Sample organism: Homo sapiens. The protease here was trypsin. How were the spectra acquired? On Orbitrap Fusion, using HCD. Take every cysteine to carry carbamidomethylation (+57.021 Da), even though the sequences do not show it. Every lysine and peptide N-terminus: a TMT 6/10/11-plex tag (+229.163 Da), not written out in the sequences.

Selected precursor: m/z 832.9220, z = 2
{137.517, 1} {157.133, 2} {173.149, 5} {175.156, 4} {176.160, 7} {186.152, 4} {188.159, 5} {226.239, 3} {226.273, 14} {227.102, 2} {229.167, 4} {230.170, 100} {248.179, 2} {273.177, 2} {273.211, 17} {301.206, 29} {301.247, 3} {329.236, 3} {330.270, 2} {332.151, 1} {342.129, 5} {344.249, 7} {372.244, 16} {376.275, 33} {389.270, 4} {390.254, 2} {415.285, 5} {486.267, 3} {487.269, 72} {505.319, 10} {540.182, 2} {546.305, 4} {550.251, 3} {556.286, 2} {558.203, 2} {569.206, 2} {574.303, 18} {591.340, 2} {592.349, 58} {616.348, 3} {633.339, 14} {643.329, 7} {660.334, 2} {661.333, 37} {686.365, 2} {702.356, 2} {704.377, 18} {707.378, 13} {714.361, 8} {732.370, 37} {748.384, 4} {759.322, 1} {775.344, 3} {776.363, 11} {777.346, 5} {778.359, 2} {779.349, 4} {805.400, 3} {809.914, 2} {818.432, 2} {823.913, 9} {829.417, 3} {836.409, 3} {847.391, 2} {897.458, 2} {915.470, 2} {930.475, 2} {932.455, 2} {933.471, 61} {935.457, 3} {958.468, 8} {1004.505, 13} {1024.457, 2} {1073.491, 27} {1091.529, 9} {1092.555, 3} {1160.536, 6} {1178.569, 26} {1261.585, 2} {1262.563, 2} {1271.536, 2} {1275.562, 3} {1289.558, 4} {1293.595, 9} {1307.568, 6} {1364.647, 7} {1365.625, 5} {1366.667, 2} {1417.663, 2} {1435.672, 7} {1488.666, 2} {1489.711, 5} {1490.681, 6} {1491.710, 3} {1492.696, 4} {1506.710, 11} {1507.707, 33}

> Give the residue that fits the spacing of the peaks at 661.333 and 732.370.
They sit 71.037 apart, and that matches alanine (A) (residue mass 71.037).

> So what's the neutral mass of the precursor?
The value is 1663.829 Da, the product of (m/z − 1.00728) and 2.

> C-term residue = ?
Residue: lysine (K).

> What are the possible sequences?
AADSSAPEDSEK (very strong, 99%)

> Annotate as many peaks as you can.
  376.275 y1
  505.319 y2
  592.349 y3
  707.378 y4
  836.409 y5
  933.471 y6
  1004.505 y7
  1091.529 y8
  1178.569 y9
  1293.595 y10
  301.206 b1
  372.244 b2
  487.269 b3
  574.303 b4
  661.333 b5
  732.370 b6
  829.417 b7
  958.468 b8
  1073.491 b9
  1289.558 b11
  556.286 b4-18
  643.329 b5-18
  714.361 b6-18
  273.211 a1
  344.249 a2
  546.305 a4
  633.339 a5
  704.377 a6
  930.475 a8
  823.913 precursor-18^2
  227.102 int(PE)
  342.129 int(PED)
  558.203 int(PEDSE)
  230.170 whole tag

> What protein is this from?
Sodium-dependent phosphate transporter 2 (SLC20A2, Q08357), residues 404 to 415.